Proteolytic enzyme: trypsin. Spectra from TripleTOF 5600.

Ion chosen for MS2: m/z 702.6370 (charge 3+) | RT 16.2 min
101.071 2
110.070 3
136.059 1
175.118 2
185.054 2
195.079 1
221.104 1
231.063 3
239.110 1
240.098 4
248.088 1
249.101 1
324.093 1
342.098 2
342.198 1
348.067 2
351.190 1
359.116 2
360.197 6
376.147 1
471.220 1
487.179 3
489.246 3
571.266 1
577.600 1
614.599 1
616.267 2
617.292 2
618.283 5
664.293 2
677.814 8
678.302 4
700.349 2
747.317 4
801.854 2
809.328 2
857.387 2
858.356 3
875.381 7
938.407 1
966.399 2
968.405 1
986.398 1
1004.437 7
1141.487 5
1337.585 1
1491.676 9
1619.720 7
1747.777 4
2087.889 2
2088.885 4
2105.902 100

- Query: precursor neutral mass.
  Result 2104.889 Da; calc: (m/z − 1.00728) × 3.

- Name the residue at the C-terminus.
  Residue: arginine (R).

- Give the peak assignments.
  101.071: Q immonium, 110.070: H immonium, 175.118: y1, 231.063: b2, 342.098: b3-NH3, 351.190: HGR internal, 359.116: b3, 360.197: y3, 487.179: b4, 489.246: y4, 616.267: b10++, 618.283: y5, 664.293: y16+++, 677.814: y11++, 747.317: y6, 801.854: y13-NH3++, 809.328: b7, 857.387: y7-H2O, 858.356: y7-NH3, 875.381: y7, 966.399: b16++, 986.398: y8-H2O, 1004.437: y8, 1141.487: y9, 1337.585: y11-NH3, 1491.676: y12, 1619.720: y13, 1747.777: y14, 2105.902: p

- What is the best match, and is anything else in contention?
  - DDQQQHGRHEQEEEQGR (99%)